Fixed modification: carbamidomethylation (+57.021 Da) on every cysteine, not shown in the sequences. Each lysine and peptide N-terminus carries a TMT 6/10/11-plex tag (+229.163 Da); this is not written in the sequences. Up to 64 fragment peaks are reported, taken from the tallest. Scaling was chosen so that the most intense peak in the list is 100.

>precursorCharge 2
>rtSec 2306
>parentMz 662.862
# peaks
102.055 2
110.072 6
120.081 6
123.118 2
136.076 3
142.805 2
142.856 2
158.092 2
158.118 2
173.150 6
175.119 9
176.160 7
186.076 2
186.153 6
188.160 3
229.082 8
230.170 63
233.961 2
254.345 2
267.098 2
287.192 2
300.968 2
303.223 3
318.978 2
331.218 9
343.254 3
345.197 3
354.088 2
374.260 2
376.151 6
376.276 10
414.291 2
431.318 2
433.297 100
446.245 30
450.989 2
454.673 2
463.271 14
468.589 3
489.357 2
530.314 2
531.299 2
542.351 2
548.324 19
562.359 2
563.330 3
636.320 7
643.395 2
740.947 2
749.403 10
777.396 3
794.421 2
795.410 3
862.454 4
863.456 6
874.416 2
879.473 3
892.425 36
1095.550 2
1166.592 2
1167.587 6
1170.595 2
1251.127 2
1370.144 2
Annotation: 230.170 -> intact tag, 303.223 -> a1, 331.218 -> b1, 376.276 -> y1, 433.297 -> y2, 446.245 -> b2, 530.314 -> y3-H2O, 531.299 -> y3-NH3, 548.324 -> y3, 636.320 -> a3, 643.395 -> y4-H2O, 749.403 -> a4, 777.396 -> b4, 862.454 -> y5-NH3, 874.416 -> b5-H2O, 879.473 -> y5, 892.425 -> b5
Rank 1: TDW[+31.9898]LDGK
Assignment confidence: 0.90
Modified residues: dioxidation on W3 | Chemical formula: C53[13C]8H95N11[15N]2O19 | Share of listed intensity explained: 66% | Cleavages seen: 5 of 6 | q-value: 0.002

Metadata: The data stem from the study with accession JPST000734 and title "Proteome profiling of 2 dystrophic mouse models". Taxonomy: Mus musculus. The sample: strain: C57BL/6 background; material: tibialis anterior muscle; health: mixed: healthy and Duchenne muscular dystrophy models; time: 80 weeks of age; multiplexed genotypes: wild type, mdx, mdx52 (3 mice each); fraction: IEF fraction 13. The sample was digested using trypsin. Precursors were fragmented using HCD; instrument: Q Exactive.